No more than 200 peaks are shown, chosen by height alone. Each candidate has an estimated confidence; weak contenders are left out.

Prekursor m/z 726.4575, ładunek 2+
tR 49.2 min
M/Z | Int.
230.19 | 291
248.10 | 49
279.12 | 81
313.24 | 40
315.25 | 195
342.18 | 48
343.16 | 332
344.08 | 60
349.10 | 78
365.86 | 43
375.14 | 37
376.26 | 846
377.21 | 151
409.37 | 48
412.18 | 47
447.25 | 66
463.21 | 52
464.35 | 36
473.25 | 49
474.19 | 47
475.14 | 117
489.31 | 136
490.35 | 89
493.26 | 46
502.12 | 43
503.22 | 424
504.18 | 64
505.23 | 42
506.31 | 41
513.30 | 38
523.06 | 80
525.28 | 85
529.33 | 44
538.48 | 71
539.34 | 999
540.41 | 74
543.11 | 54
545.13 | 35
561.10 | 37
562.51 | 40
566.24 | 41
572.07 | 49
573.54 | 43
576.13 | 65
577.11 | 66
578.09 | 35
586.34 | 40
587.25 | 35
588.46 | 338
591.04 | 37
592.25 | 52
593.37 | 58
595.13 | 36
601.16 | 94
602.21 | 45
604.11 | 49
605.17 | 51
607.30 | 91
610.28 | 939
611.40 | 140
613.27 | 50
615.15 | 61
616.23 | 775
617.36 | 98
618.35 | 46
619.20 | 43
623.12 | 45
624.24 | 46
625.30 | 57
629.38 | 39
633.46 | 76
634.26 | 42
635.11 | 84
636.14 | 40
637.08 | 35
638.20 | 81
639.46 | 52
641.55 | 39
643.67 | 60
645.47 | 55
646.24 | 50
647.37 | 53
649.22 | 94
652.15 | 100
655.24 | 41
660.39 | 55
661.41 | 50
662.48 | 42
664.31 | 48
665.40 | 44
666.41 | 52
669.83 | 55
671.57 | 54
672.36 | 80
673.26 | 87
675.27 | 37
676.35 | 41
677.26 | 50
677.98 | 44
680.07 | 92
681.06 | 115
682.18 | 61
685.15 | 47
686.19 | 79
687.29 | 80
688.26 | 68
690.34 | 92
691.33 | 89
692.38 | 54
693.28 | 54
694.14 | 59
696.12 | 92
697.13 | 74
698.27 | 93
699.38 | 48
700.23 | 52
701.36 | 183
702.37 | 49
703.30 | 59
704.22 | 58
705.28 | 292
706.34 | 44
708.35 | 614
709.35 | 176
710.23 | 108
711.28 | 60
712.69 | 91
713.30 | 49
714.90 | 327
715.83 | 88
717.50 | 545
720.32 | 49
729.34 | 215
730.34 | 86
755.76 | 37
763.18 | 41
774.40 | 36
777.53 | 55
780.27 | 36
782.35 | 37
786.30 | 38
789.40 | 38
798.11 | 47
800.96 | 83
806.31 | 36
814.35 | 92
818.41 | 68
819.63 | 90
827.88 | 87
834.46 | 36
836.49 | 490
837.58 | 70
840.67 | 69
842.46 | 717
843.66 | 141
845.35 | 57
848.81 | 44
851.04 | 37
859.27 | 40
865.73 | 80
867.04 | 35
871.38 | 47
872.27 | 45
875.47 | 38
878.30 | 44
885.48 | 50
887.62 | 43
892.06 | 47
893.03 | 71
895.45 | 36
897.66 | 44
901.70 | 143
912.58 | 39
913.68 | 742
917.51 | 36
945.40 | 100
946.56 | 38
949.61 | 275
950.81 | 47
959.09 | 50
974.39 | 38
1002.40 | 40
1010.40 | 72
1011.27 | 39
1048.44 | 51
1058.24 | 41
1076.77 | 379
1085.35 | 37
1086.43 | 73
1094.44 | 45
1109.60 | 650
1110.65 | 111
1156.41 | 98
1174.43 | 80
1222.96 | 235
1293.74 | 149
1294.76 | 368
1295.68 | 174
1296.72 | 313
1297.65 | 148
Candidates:
1. (tmt)-IC(cam)LLLAYK(tmt)	very high
Formula: C63[13C]8H120N12[15N]2O15S
Theoretical neutral mass: 1450.8987 Da
Mass error: +1.2 ppm
Matched intensity: 40%
Bond coverage: 7 of 7
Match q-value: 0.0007
Neutral mass: 1450.900 Da
Peptide ends: one end was not made by the enzyme
Order taken from the database: none
Assigned peaks:
mz,ion
315.25,a1
343.16,b1
376.26,y1
377.21,y1 iso1
475.14,a2
503.22,b2
504.18,b2 iso1
539.34,y2
540.41,y2 iso1
588.46,a3
610.28,y3
611.40,y3 iso1
616.23,b3
617.36,b3 iso1
701.36,a4
717.50,precursor-H2O²⁺
729.34,b4
730.34,b4 iso1
836.49,y5
837.58,y5 iso1
842.46,b5
843.66,b5 iso1
949.61,y6
950.81,y6 iso1
1109.60,y7
1110.65,y7 iso1

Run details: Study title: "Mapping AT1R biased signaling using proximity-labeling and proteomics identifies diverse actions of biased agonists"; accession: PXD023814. Sampled organism(s): Homo sapiens. The sample: material: cells (streptavidin-enriched proximity-labeled proteins); genotype: doxycycline-inducible AT1R-APEX overexpression; extract: biotin-streptavidin enrichment; method: TMT multiplexed labeling, Orbitrap. enzyme=trypsin. The spectra were recorded with CID fragmentation. Fragment tolerance: 0.5 m/z.